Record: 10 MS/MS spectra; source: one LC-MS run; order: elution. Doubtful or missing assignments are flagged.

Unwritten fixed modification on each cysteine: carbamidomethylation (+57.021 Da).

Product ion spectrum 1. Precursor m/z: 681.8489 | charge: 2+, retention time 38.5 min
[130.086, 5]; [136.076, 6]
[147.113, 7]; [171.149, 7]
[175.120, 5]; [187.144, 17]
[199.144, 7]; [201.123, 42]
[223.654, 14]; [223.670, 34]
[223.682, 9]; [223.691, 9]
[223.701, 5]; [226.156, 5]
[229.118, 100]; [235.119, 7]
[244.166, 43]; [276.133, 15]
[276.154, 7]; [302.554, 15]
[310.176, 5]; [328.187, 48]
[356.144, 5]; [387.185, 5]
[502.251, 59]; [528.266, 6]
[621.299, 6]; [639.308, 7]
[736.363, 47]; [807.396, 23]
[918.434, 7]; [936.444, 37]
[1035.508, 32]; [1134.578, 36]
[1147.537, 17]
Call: unassigned

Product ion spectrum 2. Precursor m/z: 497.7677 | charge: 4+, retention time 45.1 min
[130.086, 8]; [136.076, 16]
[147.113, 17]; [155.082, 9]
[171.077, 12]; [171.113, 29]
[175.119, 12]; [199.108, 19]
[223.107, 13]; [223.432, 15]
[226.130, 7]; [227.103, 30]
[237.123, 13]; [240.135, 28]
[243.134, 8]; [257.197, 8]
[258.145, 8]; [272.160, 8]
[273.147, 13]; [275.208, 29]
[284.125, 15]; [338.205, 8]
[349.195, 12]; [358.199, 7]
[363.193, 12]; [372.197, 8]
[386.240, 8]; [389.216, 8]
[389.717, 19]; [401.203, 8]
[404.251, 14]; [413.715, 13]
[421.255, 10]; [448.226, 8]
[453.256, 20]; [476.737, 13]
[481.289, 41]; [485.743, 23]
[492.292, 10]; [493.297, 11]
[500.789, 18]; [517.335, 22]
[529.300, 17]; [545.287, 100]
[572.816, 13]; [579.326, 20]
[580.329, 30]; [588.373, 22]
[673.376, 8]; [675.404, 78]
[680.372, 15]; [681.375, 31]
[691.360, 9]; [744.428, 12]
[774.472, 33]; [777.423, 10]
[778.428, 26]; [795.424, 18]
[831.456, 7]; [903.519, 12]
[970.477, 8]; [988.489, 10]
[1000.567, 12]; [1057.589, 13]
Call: M[+15.9949]R[+14.0157]INPTTSGPEVSALEKK - 85%
Mods: oxidation on M1 and methylation on R2 | Calculated monoisotopic mass: 1987.0408 Da | Intensity explained: 65% | Cleavages seen: 13 of 17 | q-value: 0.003
Assigned peaks: y1-NH3 = 130.086, y1 = 147.113, internal-GP = 155.082, internal-PT-CO = 171.113, internal-PT = 199.108, internal-PE = 227.103, internal-EK-H2O = 240.135, internal-LE = 243.134, y2-H2O = 257.197, internal-EK = 258.145, internal-SAL = 272.160, b4²⁺ = 273.147, y2 = 275.208, internal-GPE = 284.125, y6²⁺ = 338.205, b6-H2O²⁺ = 363.193, b6²⁺ = 372.197, y3-H2O = 386.240, internal-SALE = 401.203, y3 = 404.251, b7-H2O²⁺ = 413.715, b4-CH4SO = 481.289, b9-H2O²⁺ = 485.743, y9²⁺ = 500.789, y4 = 517.335, y10²⁺ = 529.300, b4 = 545.287, y11²⁺ = 572.816, y5 = 588.373, y6 = 675.404, y7 = 774.472, y8 = 903.519, b9-H2O = 970.477, b9 = 988.489, y9 = 1000.567, y10 = 1057.589

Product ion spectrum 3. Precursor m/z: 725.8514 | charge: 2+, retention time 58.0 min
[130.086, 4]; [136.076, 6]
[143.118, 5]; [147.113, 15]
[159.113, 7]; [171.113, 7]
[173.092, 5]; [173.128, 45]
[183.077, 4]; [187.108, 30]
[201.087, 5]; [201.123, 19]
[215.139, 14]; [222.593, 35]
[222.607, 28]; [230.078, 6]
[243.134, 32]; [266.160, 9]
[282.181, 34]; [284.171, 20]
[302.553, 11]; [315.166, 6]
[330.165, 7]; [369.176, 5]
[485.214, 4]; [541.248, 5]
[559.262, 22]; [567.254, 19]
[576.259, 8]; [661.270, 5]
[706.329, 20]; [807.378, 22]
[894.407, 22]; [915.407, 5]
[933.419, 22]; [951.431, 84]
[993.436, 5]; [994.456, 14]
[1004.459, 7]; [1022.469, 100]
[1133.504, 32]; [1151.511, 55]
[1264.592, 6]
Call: VSIEAGSTFGW[+31.9898]HK - 90%
Mods: dioxidation on W11 | Calculated monoisotopic mass: 1449.6888 Da | Intensity explained: 83% | Cleavages seen: 10 of 12 | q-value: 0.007
Assigned peaks: y1-NH3 = 130.086, y1 = 147.113, a2 = 159.113, internal-EA-CO = 173.092, internal-SI-CO = 173.128, internal-EA-H2O = 183.077, b2 = 187.108, internal-EA = 201.087, internal-SI = 201.123, internal-IE-CO = 215.139, internal-IE = 243.134, y2-H2O = 266.160, b3-H2O = 282.181, y2 = 284.171, internal-SIE = 330.165, y3-NH3 = 485.214, y4-H2O = 541.248, y4 = 559.262, y10-H2O²⁺ = 567.254, y10²⁺ = 576.259, y5 = 706.329, y6 = 807.378, y7 = 894.407, y8-H2O = 933.419, y8 = 951.431, y9-H2O = 1004.459, y9 = 1022.469, y10-H2O = 1133.504, y10 = 1151.511, y11 = 1264.592

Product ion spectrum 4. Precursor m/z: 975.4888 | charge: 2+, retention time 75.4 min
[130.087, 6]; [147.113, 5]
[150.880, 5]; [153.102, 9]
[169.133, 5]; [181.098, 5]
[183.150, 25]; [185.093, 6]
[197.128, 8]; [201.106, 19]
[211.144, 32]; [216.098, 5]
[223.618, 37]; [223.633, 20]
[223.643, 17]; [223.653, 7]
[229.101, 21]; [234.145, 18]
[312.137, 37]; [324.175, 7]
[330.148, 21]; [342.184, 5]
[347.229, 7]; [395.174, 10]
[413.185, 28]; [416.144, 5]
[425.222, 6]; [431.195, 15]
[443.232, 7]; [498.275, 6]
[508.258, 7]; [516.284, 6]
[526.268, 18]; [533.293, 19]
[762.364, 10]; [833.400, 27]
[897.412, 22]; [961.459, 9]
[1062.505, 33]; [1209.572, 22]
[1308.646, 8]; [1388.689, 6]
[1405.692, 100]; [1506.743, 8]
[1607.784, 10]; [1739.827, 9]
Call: IPMTTPVFTQANDADLSK with an M+1 precursor - 99%
Mods: none | Calculated monoisotopic mass: 1947.9612 Da | Intensity explained: 72% | Cleavages seen: 14 of 17 | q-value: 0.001
Assigned peaks: y1-NH3 = 130.087, y1 = 147.113, internal-PV-CO = 169.133, a2 = 183.150, internal-PV = 197.128, internal-PM-CO = 201.106, b2 = 211.144, internal-PM = 229.101, y2 = 234.145, internal-PMT-H2O = 312.137, b3-H2O = 324.175, internal-PMT = 330.148, b3 = 342.184, y3 = 347.229, internal-NDAD = 416.144, b4-H2O = 425.222, internal-PMTT = 431.195, b4 = 443.232, b5-H2O = 526.268, y5 = 533.293, y7 = 762.364, y8 = 833.400, y9 = 961.459, y10 = 1062.505, y11 = 1209.572, y12 = 1308.646, y13 = 1405.692, y14 = 1506.743, y15 = 1607.784

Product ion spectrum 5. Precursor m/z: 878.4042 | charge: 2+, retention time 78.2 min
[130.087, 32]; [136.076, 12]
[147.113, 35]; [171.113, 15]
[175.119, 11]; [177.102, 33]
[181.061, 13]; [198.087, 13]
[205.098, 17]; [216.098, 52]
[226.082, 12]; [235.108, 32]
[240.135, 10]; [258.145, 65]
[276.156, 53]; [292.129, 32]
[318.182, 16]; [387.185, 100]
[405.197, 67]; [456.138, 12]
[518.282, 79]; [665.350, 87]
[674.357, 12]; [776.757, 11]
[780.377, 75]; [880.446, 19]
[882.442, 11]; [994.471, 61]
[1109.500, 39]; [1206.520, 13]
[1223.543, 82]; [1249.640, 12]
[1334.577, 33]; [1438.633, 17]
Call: no reliable match

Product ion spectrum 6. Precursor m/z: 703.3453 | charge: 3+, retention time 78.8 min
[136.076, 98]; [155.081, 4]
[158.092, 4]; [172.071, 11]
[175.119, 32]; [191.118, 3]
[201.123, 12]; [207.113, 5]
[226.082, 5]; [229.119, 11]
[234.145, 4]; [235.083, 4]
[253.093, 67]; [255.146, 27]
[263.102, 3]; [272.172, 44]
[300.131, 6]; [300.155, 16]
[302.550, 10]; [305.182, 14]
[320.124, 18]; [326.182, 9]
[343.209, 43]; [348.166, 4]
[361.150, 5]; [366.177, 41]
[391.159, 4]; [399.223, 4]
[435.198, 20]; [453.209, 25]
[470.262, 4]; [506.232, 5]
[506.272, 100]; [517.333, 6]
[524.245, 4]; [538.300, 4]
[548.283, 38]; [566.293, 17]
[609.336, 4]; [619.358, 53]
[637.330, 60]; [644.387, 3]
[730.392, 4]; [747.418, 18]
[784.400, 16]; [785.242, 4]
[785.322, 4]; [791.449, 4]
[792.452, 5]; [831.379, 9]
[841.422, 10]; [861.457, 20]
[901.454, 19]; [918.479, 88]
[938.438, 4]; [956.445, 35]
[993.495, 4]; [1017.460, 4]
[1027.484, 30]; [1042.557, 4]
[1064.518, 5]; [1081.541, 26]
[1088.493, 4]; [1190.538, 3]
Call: no confident match

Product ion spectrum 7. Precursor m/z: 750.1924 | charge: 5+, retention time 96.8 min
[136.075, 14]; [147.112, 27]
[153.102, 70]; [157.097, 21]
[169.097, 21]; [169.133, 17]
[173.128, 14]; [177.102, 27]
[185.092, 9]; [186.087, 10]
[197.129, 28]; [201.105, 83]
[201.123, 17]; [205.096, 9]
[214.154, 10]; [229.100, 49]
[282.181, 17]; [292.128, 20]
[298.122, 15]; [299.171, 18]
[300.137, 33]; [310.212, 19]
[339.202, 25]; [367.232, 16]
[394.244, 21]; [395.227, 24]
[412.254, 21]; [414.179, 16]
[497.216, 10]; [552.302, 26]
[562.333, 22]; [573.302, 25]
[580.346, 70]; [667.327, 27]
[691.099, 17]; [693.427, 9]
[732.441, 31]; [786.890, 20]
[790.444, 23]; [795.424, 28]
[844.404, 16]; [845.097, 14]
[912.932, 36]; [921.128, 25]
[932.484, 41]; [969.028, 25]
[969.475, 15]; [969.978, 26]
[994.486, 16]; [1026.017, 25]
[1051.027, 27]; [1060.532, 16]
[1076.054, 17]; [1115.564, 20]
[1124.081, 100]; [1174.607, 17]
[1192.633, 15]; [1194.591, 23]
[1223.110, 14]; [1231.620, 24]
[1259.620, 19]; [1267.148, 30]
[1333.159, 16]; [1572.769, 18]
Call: QLGLPAIGFSPMANTPVLLHDHNEFLHKDEYLK with an M+2 precursor - 99%
Mods: none | Calculated monoisotopic mass: 3743.9134 Da | Intensity explained: 78% | Cleavages seen: 20 of 32 | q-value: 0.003
Assigned peaks: immonium Y = 136.075, y1 = 147.112, internal-SP-CO = 157.097, internal-PA = 169.097, internal-PV-CO = 169.133, internal-GF-CO = 177.102, internal-SP = 185.092, internal-AN = 186.087, internal-PV = 197.129, internal-PM-CO = 201.105, internal-GF = 205.096, a2 = 214.154, internal-PM = 229.100, internal-LPA = 282.181, internal-GFS = 292.128, b3 = 299.171, internal-PMA = 300.137, internal-PVL = 310.212, internal-GLPA = 339.202, b4-H2O = 394.244, b4-NH3 = 395.227, b4 = 412.254, internal-PMAN = 414.179, y4 = 552.302, b6-H2O = 562.333, internal-PAIGFS = 573.302, b6 = 580.346, y5 = 667.327, b7 = 693.427, b8-H2O = 732.441, y12²⁺ = 786.890, y6 = 795.424, y13²⁺ = 844.404, y21³⁺ = 845.097, y14²⁺ = 912.932, y23³⁺ = 921.128, y7 = 932.484, y15²⁺ = 969.475, y15²⁺+i = 969.978, y16²⁺ = 1026.017, y18-NH3²⁺ = 1115.564, y18²⁺ = 1124.081, y19²⁺ = 1174.607, y9 = 1192.633, y20-NH3²⁺ = 1223.110, y20²⁺ = 1231.620, y21²⁺ = 1267.148, y12 = 1572.769

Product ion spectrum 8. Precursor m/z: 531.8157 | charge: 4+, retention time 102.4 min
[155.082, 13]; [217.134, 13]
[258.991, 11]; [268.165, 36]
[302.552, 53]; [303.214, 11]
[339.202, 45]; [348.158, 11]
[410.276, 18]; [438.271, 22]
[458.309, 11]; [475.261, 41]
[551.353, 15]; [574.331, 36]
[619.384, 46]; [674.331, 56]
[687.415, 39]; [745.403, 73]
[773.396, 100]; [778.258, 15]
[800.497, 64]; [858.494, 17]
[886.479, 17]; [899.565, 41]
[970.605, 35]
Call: MRESIGVIPGLAVILVGDRK with an M+1 precursor - 99%
Mods: none | Calculated monoisotopic mass: 2122.2296 Da | Intensity explained: 82% | Cleavages seen: 10 of 19 | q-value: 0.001
Assigned peaks: internal-PG = 155.082, internal-IPG = 268.165, y2 = 303.214, internal-PGLA = 339.202, internal-PGLAV = 438.271, y4 = 475.261, internal-PGLAVI = 551.353, y5 = 574.331, y12²⁺ = 619.384, b6 = 674.331, y6 = 687.415, a7 = 745.403, b7 = 773.396, y7 = 800.497, b8 = 886.479, y8 = 899.565, y9 = 970.605

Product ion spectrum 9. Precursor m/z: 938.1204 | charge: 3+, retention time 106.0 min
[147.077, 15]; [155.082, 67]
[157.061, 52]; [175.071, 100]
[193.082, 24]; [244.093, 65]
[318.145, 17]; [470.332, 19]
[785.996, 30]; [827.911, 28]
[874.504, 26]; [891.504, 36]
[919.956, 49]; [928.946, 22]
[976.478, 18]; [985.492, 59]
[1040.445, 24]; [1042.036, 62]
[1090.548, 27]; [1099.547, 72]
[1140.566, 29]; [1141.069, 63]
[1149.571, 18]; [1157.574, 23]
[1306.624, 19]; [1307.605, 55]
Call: GPLN[+0.9840]NWATHLSDPLHTTIIDTFSSSS - 50% / GPLNN[+0.9840]WATHLSDPLHTTIIDTFSSSS - 30%
Assigned peaks, assuming the first: b2 = 155.082, y2-H2O = 175.071, y2 = 193.082, b15²⁺ = 827.911, b17-H2O²⁺ = 919.956, b17²⁺ = 928.946, b18-H2O²⁺ = 976.478, b18²⁺ = 985.492, b19²⁺ = 1042.036, b20-H2O²⁺ = 1090.548, b20²⁺ = 1099.547, b21-H2O²⁺ = 1141.069, b12 = 1307.605

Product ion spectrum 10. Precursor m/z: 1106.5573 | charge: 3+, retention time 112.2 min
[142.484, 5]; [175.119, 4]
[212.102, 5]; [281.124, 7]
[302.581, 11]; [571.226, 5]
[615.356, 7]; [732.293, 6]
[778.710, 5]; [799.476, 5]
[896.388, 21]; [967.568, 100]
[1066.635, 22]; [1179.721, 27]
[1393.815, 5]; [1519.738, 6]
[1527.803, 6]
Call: GFHGGDPIDPNSILVEDCDVLVPAALGGVINR with an M+1 precursor - 75% / GFHGGDPIDPN[+0.9840]SILVEDCDVLVPAALGGVINR - 15%
Assigned peaks, assuming the first: y1 = 175.119, internal-PN = 212.102, b6 = 571.226, y6 = 615.356, y8 = 799.476, b9 = 896.388, y10 = 967.568, y11 = 1066.635, y12 = 1179.721, y14 = 1393.815

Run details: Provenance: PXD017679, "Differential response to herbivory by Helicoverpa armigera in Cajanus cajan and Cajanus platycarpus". Sample origin: Cajanus cajan. Leaf protein extraction, FASP digestion with trypsin, C18 stage-tip cleanup, LC-MS/MS on Q Exactive HF. Conditions of this sample: material: leaf. Digest: trypsin. Mass spectrometer: Q Exactive HF.